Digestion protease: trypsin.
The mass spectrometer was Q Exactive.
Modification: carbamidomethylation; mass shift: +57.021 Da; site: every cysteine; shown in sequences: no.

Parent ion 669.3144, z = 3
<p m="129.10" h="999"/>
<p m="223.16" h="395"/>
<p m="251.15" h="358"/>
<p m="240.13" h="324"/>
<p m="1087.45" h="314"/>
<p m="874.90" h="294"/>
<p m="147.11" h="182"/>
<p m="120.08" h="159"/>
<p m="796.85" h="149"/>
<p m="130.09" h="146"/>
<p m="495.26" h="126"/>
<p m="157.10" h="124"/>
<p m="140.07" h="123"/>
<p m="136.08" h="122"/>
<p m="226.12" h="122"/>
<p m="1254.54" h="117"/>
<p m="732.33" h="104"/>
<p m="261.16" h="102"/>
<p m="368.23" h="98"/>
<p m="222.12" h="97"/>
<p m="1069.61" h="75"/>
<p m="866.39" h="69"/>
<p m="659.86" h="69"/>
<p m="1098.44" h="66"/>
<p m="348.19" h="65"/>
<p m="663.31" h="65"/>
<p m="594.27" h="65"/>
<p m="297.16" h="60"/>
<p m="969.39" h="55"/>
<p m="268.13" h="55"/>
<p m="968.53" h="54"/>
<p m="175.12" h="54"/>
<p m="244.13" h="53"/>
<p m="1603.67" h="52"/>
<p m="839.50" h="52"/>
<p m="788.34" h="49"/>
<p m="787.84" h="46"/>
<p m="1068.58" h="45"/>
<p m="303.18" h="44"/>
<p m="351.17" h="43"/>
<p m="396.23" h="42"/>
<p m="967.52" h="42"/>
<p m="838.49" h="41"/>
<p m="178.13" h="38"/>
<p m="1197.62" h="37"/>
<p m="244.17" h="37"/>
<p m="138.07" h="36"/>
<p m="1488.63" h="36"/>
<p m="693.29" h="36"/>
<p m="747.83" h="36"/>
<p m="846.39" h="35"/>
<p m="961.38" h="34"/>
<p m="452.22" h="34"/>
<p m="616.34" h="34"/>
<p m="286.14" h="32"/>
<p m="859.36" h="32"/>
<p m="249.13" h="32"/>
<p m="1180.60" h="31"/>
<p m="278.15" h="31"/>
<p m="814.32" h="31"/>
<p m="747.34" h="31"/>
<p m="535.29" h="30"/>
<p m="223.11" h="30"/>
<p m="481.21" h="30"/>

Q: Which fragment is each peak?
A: 147.11 -> y(1); 261.16 -> y(2); 348.19 -> y(3); 495.26 -> y(4); 594.27 -> y(9)^2; 732.33 -> y(11)^2; 796.85 -> y(12)^2; 846.39 -> y(13)^2; 874.90 -> y(14)^2; 129.10 -> y(1)-18; 130.09 -> y(1)-17; 244.13 -> y(2)-17; 787.84 -> y(12)-18^2; 788.34 -> y(12)-17^2; 866.39 -> y(14)-17^2; 240.13 -> b(2)-18; 297.16 -> b(3)-18; 396.23 -> b(4)-18; 747.34 -> b(12)-18^2; 747.83 -> b(12)-17^2; 663.31 -> prec-18^3; 268.13 -> int(GVE-18); 286.14 -> int(GVE); 120.08 -> F immonium; 136.08 -> Y immonium

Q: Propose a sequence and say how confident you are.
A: EKGVEFEYREEDFSNK
Reliability: confident, 99%